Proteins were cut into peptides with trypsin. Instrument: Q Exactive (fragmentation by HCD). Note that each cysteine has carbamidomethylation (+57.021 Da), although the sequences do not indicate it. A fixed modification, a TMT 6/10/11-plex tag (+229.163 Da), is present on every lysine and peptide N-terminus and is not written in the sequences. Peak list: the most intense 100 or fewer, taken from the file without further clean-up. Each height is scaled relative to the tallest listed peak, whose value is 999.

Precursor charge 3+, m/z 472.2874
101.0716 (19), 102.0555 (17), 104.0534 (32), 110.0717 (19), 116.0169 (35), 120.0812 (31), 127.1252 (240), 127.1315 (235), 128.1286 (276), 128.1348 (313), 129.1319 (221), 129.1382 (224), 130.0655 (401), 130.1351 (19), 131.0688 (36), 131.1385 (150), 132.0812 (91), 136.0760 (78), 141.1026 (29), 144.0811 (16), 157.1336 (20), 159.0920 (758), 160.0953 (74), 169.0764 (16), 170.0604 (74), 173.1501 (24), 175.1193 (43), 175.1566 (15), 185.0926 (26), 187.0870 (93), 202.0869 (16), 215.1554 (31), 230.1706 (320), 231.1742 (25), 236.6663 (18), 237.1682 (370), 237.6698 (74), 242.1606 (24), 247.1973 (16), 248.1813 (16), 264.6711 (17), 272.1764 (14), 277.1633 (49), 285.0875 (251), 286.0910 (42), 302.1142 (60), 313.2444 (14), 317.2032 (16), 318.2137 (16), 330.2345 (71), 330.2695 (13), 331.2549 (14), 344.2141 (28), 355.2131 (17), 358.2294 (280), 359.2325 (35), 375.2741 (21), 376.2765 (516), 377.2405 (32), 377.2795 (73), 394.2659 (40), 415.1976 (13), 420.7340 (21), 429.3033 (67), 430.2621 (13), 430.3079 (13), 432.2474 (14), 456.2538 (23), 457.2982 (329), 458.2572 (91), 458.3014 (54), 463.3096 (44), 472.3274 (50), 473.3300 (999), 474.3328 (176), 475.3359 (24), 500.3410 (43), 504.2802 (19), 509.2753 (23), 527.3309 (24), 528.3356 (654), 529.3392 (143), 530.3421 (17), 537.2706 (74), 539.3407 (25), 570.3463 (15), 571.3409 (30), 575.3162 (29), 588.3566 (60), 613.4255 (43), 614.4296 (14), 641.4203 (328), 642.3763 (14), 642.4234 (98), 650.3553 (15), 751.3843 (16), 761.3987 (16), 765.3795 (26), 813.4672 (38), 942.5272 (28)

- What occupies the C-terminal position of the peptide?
  That is lysine (K).

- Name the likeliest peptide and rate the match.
  - QVALWDPK	0.99

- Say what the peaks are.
  376.2765 y1
237.1682 y2²⁺
588.3566 y3
358.2294 b1
457.2982 b2
528.3356 b3
641.4203 b4
942.5272 b6
570.3463 y3-H2O
330.2345 a1
429.3033 a2
500.3410 a3
613.4255 a4
302.1142 int WD
415.1976 int LWD
101.0716 immonium Q
159.0920 immonium W
230.1706 intact tag
127.1252 reporter ion
127.1315 reporter ion
128.1286 reporter ion
128.1348 reporter ion
129.1319 reporter ion
129.1382 reporter ion
130.1351 reporter ion
131.1385 reporter ion
160.0953 immonium W M+1
231.1742 intact tag M+1
237.6698 y2²⁺ M+1
359.2325 b1 M+1
377.2795 y1 M+1
430.3079 a2 M+1
458.3014 b2 M+1
529.3392 b3 M+1
530.3421 b3 M+2
614.4296 a4 M+1
642.4234 b4 M+1

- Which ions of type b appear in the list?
  b1, b2, b3, b4 and b6.

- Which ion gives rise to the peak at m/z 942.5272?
  m/z: 942.5272 | Ion: b6 | Description: the first 6 residues (QVALWD), charge 1+

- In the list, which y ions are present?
  y1, y2 and y3.